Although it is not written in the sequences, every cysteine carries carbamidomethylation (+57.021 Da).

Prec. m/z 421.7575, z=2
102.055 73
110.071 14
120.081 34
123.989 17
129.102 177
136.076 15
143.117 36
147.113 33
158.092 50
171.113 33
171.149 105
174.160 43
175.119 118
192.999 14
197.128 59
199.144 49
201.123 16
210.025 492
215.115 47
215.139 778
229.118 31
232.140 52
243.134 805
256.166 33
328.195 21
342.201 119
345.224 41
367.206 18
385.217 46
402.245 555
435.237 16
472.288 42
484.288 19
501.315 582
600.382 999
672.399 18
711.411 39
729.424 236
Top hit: LEVVGLGR
Estimated probability: 99%
Theoretical neutral mass: 841.5022 Da
Bonds covered: 7 of 7
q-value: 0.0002
Protein: Translation initiation factor eIF2B subunit gamma (BN1205_038040, A0A125YNU4)
Measured neutral mass: 841.500 Da
Labelled peaks: 175.119 [y1 +R], 232.140 [y2 +G], 345.224 [y3 +L], 402.245 [y4 +G], 501.315 [y5 +V], 600.382 [y6 +V], 729.424 [y7 +E], 243.134 [b2 +LE], 342.201 [b3 +V], 158.092 [y1-NH3], 215.115 [y2-NH3], 328.195 [y3-NH3], 385.217 [y4-NH3], 484.288 [y5-NH3], 711.411 [y7-H2O], 215.139 [a2], 143.117 [int(GL-CO)], 171.113 [int(GL)], 171.149 [int(VV-CO)], 199.144 [int(VV)], 201.123 [int(EV-CO)], 229.118 [int(EV)], 256.166 [int(VVG)], 102.055 [imm(E)]

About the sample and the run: Source organism: Toxoplasma gondii RH. The sample: strain: RH Δku80 TATi; material: tachyzoites; treatment: biotin; dose: 150 µM; time: 24 h; medium: ED1 medium in human foreskin fibroblasts; extract: streptavidin pulldown. Protein digestion was performed with trypsin. The instrument used was Q Exactive.